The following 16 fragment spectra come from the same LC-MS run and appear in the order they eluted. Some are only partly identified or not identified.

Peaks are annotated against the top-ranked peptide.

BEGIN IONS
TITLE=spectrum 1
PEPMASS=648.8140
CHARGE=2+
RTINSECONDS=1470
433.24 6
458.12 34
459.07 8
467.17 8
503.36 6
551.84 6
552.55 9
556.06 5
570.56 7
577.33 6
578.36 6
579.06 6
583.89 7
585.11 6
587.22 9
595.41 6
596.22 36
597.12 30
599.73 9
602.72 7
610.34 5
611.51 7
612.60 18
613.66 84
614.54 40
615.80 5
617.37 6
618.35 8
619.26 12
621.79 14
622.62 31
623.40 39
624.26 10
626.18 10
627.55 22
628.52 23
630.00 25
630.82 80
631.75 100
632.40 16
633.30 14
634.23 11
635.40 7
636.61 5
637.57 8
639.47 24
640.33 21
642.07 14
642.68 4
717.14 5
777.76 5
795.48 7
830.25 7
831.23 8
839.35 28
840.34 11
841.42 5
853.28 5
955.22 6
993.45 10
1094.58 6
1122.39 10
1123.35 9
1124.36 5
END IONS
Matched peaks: nothing assigned
First choice: none found

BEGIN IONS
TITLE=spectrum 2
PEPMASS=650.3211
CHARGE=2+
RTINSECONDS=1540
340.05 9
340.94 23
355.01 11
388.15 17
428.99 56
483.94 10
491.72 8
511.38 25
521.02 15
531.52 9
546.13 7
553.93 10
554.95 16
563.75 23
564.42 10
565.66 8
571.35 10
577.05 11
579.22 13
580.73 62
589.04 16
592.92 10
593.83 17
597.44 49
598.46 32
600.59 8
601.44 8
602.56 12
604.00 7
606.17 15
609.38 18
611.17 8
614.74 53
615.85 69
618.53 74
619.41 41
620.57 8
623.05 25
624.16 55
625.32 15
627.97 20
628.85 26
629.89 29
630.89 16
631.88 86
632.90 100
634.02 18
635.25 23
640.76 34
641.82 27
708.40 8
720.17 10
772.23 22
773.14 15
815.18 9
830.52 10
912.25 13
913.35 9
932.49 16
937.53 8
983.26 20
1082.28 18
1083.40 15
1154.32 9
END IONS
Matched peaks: nothing assigned
First choice: none found

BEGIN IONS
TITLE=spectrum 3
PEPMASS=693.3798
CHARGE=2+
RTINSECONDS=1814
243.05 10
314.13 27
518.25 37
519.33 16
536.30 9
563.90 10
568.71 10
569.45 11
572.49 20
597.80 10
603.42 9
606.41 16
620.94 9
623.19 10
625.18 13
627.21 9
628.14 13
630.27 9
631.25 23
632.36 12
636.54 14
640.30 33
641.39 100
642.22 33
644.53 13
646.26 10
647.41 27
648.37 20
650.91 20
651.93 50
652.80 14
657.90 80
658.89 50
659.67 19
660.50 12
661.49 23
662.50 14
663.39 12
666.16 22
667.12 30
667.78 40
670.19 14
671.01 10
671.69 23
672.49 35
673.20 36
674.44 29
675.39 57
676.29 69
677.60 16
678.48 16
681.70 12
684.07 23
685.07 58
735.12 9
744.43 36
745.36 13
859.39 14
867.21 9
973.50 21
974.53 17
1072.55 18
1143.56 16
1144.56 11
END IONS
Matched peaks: {"518.25": "y4", "631.25": "y5", "744.43": "y6", "859.39": "y7", "973.50": "y8", "1072.55": "y9", "1143.56": "y10", "572.49": "y10²⁺", "636.54": "y11²⁺", "243.05": "b2", "314.13": "b3", "625.18": "b6-NH3", "519.33": "y4 iso1", "632.36": "y5 iso1", "745.36": "y6 iso1", "1144.56": "y10 iso1"}
First choice: [Carbamidomethyl]-GQAVNDLITNRK
Certainty: 70%

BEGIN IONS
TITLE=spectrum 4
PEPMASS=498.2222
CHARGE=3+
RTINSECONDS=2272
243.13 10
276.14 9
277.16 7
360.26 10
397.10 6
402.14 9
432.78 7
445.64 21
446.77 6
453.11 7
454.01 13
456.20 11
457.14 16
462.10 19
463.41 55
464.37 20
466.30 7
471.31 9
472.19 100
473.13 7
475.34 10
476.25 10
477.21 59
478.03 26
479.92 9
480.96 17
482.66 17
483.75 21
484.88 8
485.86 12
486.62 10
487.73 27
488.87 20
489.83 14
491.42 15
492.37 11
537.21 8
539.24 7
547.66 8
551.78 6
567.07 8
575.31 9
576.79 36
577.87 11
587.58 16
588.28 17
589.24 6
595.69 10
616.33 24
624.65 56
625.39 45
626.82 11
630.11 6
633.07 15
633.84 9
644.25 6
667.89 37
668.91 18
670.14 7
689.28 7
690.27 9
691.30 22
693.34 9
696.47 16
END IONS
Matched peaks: {"360.26": "y2", "475.34": "y3", "537.21": "y8²⁺", "667.89": "y10²⁺", "696.47": "y11²⁺", "397.10": "b7²⁺", "402.14": "b4-H2O", "539.24": "a5"}
First choice: TGC[Carbamidomethyl]TFPEKPDFH[Carbamidomethyl]
Certainty: 45%
Other candidates: TGC[Carbamidomethyl]TFPEKPD[Carbamidomethyl]FH - 15%; TGC[Carbamidomethyl]TFPE[Carbamidomethyl]KPDFH - 5%; TGC[Carbamidomethyl]TFPEK[Carbamidomethyl]PDFH - 5%
The fragments leave the site open.

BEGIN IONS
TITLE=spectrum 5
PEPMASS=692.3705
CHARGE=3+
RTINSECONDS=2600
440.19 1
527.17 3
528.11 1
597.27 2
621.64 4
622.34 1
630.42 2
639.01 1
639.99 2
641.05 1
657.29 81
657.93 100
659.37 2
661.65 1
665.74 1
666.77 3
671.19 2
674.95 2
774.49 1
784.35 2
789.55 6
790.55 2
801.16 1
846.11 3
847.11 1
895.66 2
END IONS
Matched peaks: {"527.17": "y5", "784.35": "y8", "789.55": "y16²⁺", "846.11": "y17²⁺", "659.37": "y20³⁺", "528.11": "y5 iso1"}
First choice: VSVVLGGDH[Carbamidomethyl]SLAVGSISGHAR
Certainty: 30%
Other candidates: VSVVLGGD[Carbamidomethyl]HSLAVGSISGHAR - 5%
The fragments leave the site open.

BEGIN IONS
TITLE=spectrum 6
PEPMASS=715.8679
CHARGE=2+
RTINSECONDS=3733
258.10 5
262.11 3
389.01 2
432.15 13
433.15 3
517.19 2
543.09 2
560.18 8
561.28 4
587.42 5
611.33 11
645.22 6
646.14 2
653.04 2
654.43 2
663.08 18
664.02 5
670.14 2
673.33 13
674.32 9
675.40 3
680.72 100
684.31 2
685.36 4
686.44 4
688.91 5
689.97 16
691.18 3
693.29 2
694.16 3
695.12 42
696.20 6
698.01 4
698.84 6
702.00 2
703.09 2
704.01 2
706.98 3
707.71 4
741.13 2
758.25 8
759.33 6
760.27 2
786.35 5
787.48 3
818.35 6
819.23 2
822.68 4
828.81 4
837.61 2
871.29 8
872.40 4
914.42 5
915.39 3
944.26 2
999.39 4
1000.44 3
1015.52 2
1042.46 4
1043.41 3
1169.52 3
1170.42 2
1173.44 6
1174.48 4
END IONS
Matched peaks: {"262.11": "y2", "432.15": "y4", "560.18": "y5", "673.33": "y6", "786.35": "y7", "914.42": "y8", "1042.46": "y9", "1173.44": "y10", "258.10": "b2", "389.01": "b3", "517.19": "b4", "645.22": "b5", "758.25": "b6", "871.29": "b7", "999.39": "b8", "1169.52": "b10", "543.09": "y5-NH3", "741.13": "b6-NH3", "433.15": "y4 iso1", "561.28": "y5 iso1", "646.14": "b5 iso1", "787.48": "y7 iso1", "872.40": "b7 iso1", "915.39": "y8 iso1", "1000.44": "b8 iso1", "1043.41": "y9 iso1", "1170.42": "b10 iso1", "1174.48": "y10 iso1"}
First choice: [Carbamidomethyl]-AEMQQILQGLDK
Certainty: 65%
Other candidates: AE[Carbamidomethyl]MQQILQGLDK - 5%
The fragments leave the site open.

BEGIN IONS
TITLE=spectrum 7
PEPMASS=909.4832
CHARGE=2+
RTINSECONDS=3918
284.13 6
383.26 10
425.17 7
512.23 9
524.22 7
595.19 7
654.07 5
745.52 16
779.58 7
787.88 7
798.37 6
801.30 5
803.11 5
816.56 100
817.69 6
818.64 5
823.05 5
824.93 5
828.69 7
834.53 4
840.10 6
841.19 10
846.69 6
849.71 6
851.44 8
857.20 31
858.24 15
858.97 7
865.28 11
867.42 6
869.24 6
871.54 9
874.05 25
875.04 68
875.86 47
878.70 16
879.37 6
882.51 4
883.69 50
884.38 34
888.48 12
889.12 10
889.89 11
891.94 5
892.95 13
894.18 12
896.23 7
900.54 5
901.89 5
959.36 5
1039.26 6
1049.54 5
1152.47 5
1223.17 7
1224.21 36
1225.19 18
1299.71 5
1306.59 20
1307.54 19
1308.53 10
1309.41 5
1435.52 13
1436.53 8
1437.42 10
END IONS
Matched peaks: {"425.17": "y3", "524.22": "y4", "595.19": "y5", "779.58": "y7", "1306.59": "y13", "654.07": "y13²⁺", "1435.52": "y14", "284.13": "b2", "383.26": "b3", "512.23": "b4", "1152.47": "b11", "879.37": "b8-H2O", "900.54": "precursor-H2O²⁺", "1307.54": "y13 iso1", "1436.53": "y14 iso1"}
First choice: [Carbamidomethyl]-ILVEPAC[Carbamidomethyl]GAALAAVYSR
Certainty: 35%

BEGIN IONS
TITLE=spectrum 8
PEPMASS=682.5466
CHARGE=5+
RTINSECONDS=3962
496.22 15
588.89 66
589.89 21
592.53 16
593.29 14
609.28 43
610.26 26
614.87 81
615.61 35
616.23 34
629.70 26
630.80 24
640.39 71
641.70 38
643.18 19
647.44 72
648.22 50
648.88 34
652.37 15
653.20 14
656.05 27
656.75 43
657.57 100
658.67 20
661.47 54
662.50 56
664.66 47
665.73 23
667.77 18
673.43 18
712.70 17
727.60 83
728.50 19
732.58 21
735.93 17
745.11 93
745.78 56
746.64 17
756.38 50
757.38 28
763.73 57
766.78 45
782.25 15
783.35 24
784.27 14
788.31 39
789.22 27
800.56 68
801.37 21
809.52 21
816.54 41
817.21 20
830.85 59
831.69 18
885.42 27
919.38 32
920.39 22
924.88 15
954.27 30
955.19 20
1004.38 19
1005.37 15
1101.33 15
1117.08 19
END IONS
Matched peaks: {"496.22": "y4", "609.28": "y5", "756.38": "y6", "919.38": "y7", "727.60": "y18³⁺", "782.25": "b6", "954.27": "b8", "1101.33": "b9", "809.52": "b13²⁺", "1117.08": "b19²⁺", "757.38": "y6 iso1", "920.39": "y7 iso1", "955.19": "b8 iso1"}
First choice: [Carbamidomethyl]-C[Carbamidomethyl]QHSVLGDFKPYKPGQAYVPC[Carbamidomethyl]YFIHVLK
Certainty: 20%
Other candidates: C[Carbamidomethyl]QH[Carbamidomethyl]SVLGDFKPYKPGQAYVPC[Carbamidomethyl]YFIHVLK - 10%
The fragments leave the site open.

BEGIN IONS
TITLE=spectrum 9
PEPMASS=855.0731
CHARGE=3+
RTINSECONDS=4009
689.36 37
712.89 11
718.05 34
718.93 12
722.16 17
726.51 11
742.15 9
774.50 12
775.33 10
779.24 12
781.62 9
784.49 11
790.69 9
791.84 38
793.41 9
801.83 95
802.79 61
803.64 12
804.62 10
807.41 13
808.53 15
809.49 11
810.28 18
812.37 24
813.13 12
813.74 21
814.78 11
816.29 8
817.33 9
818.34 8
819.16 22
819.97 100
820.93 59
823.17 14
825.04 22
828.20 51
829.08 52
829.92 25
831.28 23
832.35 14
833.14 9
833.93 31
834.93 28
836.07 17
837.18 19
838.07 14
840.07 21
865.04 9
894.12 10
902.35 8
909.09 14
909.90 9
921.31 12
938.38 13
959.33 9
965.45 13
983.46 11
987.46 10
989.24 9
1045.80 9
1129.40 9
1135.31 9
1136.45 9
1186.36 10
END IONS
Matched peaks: {"689.36": "y15²⁺", "865.04": "b17²⁺", "959.33": "b9 or y20²⁺"}
First choice: [Carbamidomethyl]-GSDC[Carbamidomethyl]GIVNVNIPTSGAEIGGAFGGEK
Certainty: 15%
Other candidates: GSDC[Carbamidomethyl]GIVNVNIPTSGAE[Carbamidomethyl]IGGAFGGEK - 10%; GSDC[Carbamidomethyl]GIVNVNIPTSGAEIGGAFGGE[Carbamidomethyl]K - 10%
The fragments leave the site open.

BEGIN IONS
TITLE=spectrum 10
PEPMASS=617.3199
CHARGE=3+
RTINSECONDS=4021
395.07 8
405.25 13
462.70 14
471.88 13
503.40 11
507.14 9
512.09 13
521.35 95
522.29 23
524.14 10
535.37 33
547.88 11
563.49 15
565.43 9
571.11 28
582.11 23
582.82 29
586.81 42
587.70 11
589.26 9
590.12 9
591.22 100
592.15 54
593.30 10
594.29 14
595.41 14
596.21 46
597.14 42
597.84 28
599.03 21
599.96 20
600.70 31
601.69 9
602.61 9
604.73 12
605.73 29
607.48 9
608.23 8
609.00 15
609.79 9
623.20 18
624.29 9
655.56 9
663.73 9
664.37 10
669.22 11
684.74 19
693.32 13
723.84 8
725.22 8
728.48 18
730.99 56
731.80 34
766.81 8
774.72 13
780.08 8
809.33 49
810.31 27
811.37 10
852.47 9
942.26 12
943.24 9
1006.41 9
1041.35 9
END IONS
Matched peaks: {"395.07": "y3", "524.14": "y4", "623.20": "y5", "809.33": "y6", "471.88": "b8²⁺", "521.35": "b9²⁺", "728.48": "b12²⁺", "852.47": "b14²⁺", "624.29": "y5 iso1", "810.31": "y6 iso1"}
First choice: [Carbamidomethyl]-RIEGLDSNVWVEFTK
Certainty: 65%

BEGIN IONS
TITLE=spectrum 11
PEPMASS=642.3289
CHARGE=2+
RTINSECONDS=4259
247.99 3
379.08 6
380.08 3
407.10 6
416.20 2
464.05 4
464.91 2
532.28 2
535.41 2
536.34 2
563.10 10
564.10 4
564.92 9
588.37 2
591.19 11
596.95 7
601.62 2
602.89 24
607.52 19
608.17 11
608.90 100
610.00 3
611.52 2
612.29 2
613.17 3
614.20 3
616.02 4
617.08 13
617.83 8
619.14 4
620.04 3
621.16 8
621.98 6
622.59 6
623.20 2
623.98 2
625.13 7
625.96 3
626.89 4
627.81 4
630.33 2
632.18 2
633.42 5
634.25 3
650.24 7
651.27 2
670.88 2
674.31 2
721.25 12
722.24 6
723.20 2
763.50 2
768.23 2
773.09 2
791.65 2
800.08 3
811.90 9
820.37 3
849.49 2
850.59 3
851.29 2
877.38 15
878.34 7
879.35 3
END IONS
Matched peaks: {"650.24": "y5", "820.37": "y7", "877.38": "y8", "407.10": "b2", "464.05": "b3", "563.10": "b4", "379.08": "a2", "721.25": "y6 or b6", "464.91": "b3 iso1", "564.10": "b4 iso1", "651.27": "y5 iso1", "878.34": "y8 iso1"}
First choice: [Carbamidomethyl]-YWGVASFLQR
Certainty: 40%

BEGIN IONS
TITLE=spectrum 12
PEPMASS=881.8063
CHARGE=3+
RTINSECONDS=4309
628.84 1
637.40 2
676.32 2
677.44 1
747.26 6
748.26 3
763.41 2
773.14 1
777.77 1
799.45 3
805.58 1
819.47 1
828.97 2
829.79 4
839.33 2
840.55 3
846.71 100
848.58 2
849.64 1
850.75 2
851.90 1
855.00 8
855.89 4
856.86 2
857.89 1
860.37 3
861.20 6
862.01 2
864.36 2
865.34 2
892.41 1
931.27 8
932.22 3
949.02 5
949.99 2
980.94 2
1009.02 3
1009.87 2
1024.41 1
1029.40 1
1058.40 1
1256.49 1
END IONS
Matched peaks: {"747.26": "y6", "860.37": "y7", "931.27": "y8", "949.02": "b18²⁺", "748.26": "y6 iso1", "932.22": "y8 iso1"}
First choice: [Carbamidomethyl]-IREESLMLGAVNPSTGALPFQSLR
Certainty: 25%

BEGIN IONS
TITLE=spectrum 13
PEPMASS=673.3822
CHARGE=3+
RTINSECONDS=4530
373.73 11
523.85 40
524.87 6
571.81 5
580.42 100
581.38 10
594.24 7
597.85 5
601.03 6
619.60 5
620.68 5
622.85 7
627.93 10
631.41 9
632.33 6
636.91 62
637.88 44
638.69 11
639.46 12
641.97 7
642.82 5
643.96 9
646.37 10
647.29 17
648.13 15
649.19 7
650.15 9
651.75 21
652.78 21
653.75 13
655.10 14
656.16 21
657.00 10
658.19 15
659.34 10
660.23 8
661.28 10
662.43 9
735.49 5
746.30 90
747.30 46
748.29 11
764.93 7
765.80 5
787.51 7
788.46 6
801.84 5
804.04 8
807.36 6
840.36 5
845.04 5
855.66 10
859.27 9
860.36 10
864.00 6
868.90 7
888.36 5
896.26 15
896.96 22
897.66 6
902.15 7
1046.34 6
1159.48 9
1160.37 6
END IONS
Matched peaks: {"746.30": "y6", "373.73": "y6²⁺", "864.00": "y15²⁺", "1046.34": "b9", "523.85": "b9²⁺", "1159.48": "b10", "580.42": "b10²⁺", "636.91": "b11²⁺", "631.41": "y5-H2O", "627.93": "b11-H2O²⁺", "747.30": "y6 iso1", "1160.37": "b10 iso1"}
First choice: [Carbamidomethyl]-FSARPSTIELIPFIIEK
Certainty: 30%
Other candidates: FSARPSTIE[Carbamidomethyl]LIPFIIEK - 5%
The fragments leave the site open.

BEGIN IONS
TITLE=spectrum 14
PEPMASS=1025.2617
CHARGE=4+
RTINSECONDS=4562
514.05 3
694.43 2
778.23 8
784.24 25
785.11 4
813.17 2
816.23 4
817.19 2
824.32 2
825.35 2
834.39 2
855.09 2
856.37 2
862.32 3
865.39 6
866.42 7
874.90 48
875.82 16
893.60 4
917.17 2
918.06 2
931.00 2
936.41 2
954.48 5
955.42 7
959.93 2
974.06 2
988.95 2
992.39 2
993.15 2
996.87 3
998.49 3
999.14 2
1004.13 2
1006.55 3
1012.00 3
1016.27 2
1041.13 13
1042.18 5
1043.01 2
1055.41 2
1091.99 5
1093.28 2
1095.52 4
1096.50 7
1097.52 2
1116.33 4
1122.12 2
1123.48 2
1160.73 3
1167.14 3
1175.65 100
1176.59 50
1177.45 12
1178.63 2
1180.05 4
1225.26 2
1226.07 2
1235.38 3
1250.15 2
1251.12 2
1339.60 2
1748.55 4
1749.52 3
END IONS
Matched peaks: {"1041.13": "y19²⁺", "1175.65": "y22²⁺", "784.24": "y22³⁺", "893.60": "y25³⁺", "874.90": "b16²⁺"}
First choice: LFATEATSDWLNAN[Deamidated]NVPATPVAWPSQEGQNPSLSSIRK
Certainty: 35%
Other candidates: LFATEATSDWLNANN[Deamidated]VPATPVAWPSQEGQNPSLSSIRK - 25%; LFATEATSDWLN[Deamidated]ANNVPATPVAWPSQEGQNPSLSSIRK - 25%
The fragments leave the site open.

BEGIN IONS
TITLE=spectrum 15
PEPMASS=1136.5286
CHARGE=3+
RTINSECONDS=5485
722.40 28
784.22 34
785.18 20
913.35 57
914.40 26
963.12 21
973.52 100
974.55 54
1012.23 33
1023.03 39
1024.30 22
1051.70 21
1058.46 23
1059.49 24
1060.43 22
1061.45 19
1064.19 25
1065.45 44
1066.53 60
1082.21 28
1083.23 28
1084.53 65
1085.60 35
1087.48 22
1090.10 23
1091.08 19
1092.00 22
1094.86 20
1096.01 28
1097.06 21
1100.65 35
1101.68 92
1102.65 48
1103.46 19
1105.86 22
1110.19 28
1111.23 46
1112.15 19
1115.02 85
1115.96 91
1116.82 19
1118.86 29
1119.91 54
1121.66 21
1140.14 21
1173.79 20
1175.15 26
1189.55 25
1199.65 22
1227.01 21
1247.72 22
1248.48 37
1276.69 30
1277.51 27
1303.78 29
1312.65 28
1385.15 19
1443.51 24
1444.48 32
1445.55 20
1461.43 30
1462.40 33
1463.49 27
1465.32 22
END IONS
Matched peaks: {"784.22": "y6", "1012.23": "y8", "973.52": "y17²⁺", "1023.03": "y18²⁺", "1066.53": "y19²⁺", "1110.19": "y20²⁺", "1248.48": "y22²⁺", "913.35": "b8", "1189.55": "b10", "1276.69": "b11", "1462.40": "b13", "1312.65": "b24²⁺", "1024.30": "b9-H2O", "785.18": "y6 iso1", "914.40": "b8 iso1", "1277.51": "b11 iso1", "1463.49": "b13 iso1"}
First choice: DAFEHIVTQ[Deamidated]FSSVPVSVVSDSYDIYNAC[Carbamidomethyl]EK
Certainty: 50%
Other candidates: DAFEHIVTQFSSVPVSVVSDSYDIYNAC[Carbamidomethyl]EK selected as M+1 - 10%
Deamidation and a 13C precursor both add about 1 Da.

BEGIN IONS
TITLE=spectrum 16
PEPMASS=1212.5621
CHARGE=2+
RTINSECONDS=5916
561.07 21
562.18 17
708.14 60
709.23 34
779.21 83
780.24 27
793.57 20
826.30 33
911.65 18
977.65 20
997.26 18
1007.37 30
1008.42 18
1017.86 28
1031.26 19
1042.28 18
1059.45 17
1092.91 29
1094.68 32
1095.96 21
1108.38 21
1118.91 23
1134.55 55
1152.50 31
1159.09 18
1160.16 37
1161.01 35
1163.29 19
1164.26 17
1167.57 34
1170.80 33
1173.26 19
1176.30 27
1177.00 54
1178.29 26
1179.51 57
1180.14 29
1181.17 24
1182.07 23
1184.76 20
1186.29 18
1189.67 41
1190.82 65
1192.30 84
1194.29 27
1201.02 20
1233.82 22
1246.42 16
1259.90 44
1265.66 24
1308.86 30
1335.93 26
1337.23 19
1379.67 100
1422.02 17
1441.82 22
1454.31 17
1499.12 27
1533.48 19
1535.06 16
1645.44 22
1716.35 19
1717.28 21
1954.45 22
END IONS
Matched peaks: nothing assigned
First choice: unknown

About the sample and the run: Experimental condition: material: liver. The protease used was trypsin. Spectra were acquired by CID fragmentation. Fragment m/z values are accurate only to about 0.5.